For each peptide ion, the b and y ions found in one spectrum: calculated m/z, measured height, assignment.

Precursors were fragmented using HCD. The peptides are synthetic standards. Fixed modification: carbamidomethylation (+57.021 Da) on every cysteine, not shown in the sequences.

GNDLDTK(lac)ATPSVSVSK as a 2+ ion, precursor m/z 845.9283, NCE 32
• 147.113 5 <y1>
• 172.072 28 <b2>
• 234.145 16 <y2>
• 287.099 63 <b3>
• 333.213 6 <y3>
• 400.183 7 <b4>
• 420.245 38 <y4>
• 444.209 3 <b8(2+)>
• 515.210 8 <b5>
• 519.314 4 <y5>
• 586.775 4 <b11(2+)>
• 616.257 10 <b6>
• 703.398 100 <y7>
• 729.360 3 <b14(2+)>
• 804.446 30 <y8>
• 875.483 54 <y9>
• 887.411 3 <b8>
• 988.458 12 <b9>
• 1075.599 25 <y10>
• 1176.647 25 <y11>
• 1291.674 16 <y12>
• 1404.758 1 <y13>

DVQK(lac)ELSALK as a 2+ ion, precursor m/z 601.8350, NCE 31
• 147.113 100 <y1>
• 215.103 66 <b2>
• 260.197 39 <y2>
• 331.234 13 <y3>
• 343.161 27 <b3>
• 393.206 2 <b6(2+)>
• 418.266 66 <y4>
• 430.758 8 <y7(2+)>
• 494.787 37 <y8(2+)>
• 531.350 55 <y5>
• 543.277 22 <b4>
• 660.393 65 <y6>
• 860.509 59 <y7>
• 872.436 9 <b7>
• 943.473 2 <b8>
• 988.567 42 <y8>

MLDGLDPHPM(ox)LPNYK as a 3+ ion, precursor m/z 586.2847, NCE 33
• 147.113 22 <y1>
• 245.132 18 <b2>
• 310.176 15 <y2>
• 360.159 8 <b3>
• 417.180 3 <b4>
• 424.219 5 <y3>
• 439.726 8 <y7(2+)>
• 508.255 17 <y8(2+)>
• 521.272 35 <y4>
• 556.781 65 <y9(2+)>
• 614.295 6 <y10(2+)>
• 634.356 8 <y5>
• 699.348 13 <y12(2+)>
• 756.861 23 <y13(2+)>
• 781.391 6 <y6>
• 813.403 8 <y14(2+)>
• 878.444 100 <y7>
• 1015.503 3 <y8>
• 1112.556 15 <y9>

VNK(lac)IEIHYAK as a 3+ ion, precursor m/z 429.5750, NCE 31
• 147.113 76 <y1>
• 214.119 37 <b2>
• 218.150 48 <y2>
• 259.640 14 <y4(2+)>
• 380.703 10 <y6(2+)>
• 381.213 71 <y3>
• 414.235 43 <b3>
• 437.245 19 <y7(2+)>
• 453.756 3 <b7(2+)>
• 518.272 51 <y4>
• 527.319 3 <b4>
• 537.303 67 <y8(2+)>
• 570.806 2 <b9(2+)>
• 594.325 51 <y9(2+)>
• 631.356 43 <y5>
• 760.399 100 <y6>
• 873.483 83 <y7>
• 906.504 2 <b7>
• 1069.568 1 <b8>
• 1073.599 1 <y8>

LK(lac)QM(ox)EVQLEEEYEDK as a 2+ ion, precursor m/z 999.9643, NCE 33
• 147.113 22 <y1>
• 262.140 54 <y2>
• 314.207 100 <b2>
• 391.182 24 <y3>
• 442.266 63 <b3>
• 554.246 80 <y4>
• 589.301 20 <b4>
• 683.288 37 <y5>
• 812.331 66 <y6>
• 941.373 58 <y7>
• 1054.458 81 <y8>
• 1182.516 69 <y9>
• 1281.584 70 <y10>
• 1410.627 38 <y11>

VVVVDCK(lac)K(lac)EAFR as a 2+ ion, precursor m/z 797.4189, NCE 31
• 175.119 15 <y1>
• 199.144 100 <b2>
• 298.213 42 <b3>
• 322.187 11 <y2>
• 393.224 14 <y3>
• 397.281 4 <b4>
• 461.753 2 <y6(2+)>
• 512.308 2 <b5>
• 522.267 15 <y4>
• 722.383 14 <y5>
• 872.455 1 <b7>
• 922.499 9 <y6>
• 1072.571 1 <b8>
• 1082.530 1 <y7>

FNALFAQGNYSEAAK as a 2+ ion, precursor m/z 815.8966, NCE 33
• 147.113 20 <y1>
• 218.150 9 <y2>
• 262.119 94 <b2>
• 289.187 15 <y3>
• 333.156 100 <b3>
• 446.240 12 <b4>
• 505.262 19 <y5>
• 668.325 7 <y6>
• 782.368 7 <y7>
• 839.389 48 <y8>
• 849.425 5 <b8>
• 967.448 17 <y9>
• 1038.485 48 <y10>
• 1185.553 50 <y11>
• 1298.638 12 <y12>
• 1369.675 6 <y13>

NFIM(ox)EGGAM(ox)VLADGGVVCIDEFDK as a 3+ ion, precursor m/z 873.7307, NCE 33
• 147.113 100 <y1>
• 262.119 19 <b2>
• 262.140 12 <y2>
• 375.203 22 <b3>
• 409.208 21 <y3>
• 538.251 14 <y4>
• 653.278 34 <y5>
• 766.362 31 <y6>
• 836.361 41 <b8>
• 1181.551 17 <y10>
• 1238.572 17 <y11>